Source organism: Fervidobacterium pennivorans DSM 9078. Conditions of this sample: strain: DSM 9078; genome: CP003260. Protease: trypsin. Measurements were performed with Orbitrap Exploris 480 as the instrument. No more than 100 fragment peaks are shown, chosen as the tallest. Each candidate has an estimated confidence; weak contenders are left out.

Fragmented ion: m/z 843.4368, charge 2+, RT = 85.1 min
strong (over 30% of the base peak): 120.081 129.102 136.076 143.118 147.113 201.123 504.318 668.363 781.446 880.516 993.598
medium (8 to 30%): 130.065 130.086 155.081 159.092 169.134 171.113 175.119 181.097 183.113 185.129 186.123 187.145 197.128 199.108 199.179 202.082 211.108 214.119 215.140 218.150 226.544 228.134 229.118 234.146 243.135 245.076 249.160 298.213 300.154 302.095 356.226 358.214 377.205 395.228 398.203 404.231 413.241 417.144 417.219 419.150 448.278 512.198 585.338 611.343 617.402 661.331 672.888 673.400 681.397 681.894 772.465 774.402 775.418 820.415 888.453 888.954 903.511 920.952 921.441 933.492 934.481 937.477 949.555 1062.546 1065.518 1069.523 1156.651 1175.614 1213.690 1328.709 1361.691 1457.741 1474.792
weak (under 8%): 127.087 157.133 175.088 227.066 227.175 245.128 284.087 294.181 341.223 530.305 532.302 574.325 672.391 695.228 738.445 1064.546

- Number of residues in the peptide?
  Length: 15 residues.

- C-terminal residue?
  It is lysine (K).

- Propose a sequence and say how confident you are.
  EVEDGYIVLGYTLSK [high, 99%]

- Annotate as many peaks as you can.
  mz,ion
129.10,y1-H2O
130.09,y1-NH3
136.08,imm(Y)
147.11,y1
201.12,a2
211.11,b2-H2O
229.12,b2
234.15,y2
448.28,y4
512.20,b5-H2O
611.34,y5
668.36,y6
781.45,y7
880.52,y8
993.60,y9
1213.69,y11
1328.71,y12
1457.74,y13

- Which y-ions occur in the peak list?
  y1, y2, y4, y5, y6, y7, y8, y9, y11, y12 and y13.

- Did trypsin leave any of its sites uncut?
  No missed sites.

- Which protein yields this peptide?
  Fibronectin type-III domain-containing protein (Ferpe_1845, H9UEF3), residues 811 to 825.

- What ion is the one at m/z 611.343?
  For m/z 611.343, the assignment is y5: the last 5 residues (YTLSK), charge 1+.